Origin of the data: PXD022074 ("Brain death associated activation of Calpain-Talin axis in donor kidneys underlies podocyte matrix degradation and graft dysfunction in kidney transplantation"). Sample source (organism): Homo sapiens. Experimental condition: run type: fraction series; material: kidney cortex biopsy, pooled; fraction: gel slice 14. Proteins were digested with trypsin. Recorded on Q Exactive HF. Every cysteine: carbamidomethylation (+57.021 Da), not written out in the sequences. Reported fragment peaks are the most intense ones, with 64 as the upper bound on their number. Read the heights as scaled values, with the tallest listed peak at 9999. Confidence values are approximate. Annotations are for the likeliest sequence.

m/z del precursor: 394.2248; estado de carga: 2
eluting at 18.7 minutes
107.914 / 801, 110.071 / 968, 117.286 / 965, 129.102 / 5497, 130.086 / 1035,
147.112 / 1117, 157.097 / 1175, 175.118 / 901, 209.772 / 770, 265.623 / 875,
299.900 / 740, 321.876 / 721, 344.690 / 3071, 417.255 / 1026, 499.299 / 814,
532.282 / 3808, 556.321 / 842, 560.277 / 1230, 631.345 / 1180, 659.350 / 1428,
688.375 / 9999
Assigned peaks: 688.375 y6, 129.102 a2, 532.282 y4, 344.690 y6(2+), 631.345 y5, 157.097 b2, 147.112 y1, 130.086 y1-17, 417.255 y3
Top candidate: VGVDRNK [0.99]
Chemical formula: C32H58N12O11; Theoretical neutral mass: 786.4348 Da; Mass error: +0.3 ppm; Share of listed intensity explained: 72%; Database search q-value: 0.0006; Protein match: 26S proteasome regulatory subunit 7 (PSMC2, P35998); Species: Homo sapiens; Order not shown by the fragments: R5-N6